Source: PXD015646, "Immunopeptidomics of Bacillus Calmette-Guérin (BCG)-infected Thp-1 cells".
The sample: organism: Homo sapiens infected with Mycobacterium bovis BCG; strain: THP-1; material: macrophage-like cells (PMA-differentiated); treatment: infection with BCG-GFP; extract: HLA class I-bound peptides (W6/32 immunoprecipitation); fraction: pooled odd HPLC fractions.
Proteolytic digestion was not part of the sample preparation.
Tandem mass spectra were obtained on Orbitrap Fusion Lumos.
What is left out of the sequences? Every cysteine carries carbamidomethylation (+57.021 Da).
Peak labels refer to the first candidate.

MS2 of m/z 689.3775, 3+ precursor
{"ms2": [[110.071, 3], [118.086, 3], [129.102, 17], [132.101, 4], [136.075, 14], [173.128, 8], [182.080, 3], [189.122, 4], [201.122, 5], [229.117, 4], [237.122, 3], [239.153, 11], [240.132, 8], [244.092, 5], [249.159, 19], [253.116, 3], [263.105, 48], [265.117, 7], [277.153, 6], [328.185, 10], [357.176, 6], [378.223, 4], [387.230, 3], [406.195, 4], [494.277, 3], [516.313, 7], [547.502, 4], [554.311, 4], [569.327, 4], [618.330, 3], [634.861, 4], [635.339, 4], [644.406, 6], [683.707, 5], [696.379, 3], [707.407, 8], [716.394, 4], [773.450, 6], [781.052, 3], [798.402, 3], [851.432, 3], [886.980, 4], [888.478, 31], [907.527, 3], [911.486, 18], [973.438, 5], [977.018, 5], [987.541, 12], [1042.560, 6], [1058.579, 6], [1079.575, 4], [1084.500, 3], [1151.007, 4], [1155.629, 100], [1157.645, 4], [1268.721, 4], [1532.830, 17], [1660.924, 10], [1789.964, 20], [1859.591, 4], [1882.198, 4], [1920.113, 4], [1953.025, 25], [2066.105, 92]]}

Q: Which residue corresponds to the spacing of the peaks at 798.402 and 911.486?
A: With a residue mass of 113.084, leucine or isoleucine (L/I) matches the gap of 113.084.

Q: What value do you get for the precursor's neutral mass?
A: It comes to 2065.111 Da, via (m/z − 1.00728) × 3.

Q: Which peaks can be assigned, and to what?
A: 132.101 is y1, 516.313 is y4, 644.406 is y5, 773.450 is y6, 387.230 is y6++, 888.478 is y7, 987.541 is y8, 494.277 is y8++, 1058.579 is y9, 1155.629 is y10, 1268.721 is y11, 634.861 is y11++, 716.394 is y12++, 1532.830 is y13, 1660.924 is y14, 554.311 is y14+++, 1789.964 is y15, 1953.025 is y16, 977.018 is y16++, 277.153 is b2, 406.195 is b3, 635.339 is b5, 798.402 is b6, 911.486 is b7, 1079.575 is b9, 229.117 is y2-H2O, 378.223 is y6-H2O++, 886.980 is y15-NH3++, 249.159 is a2, 683.707 is prec-NH3+++, 2066.105 is prec, 237.122 is TY-CO internal, 265.117 is TY internal, 136.075 is imm Y

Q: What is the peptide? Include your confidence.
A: LYEKTYLPAVDEKLRDL
Reliability: secure
Other candidates: none close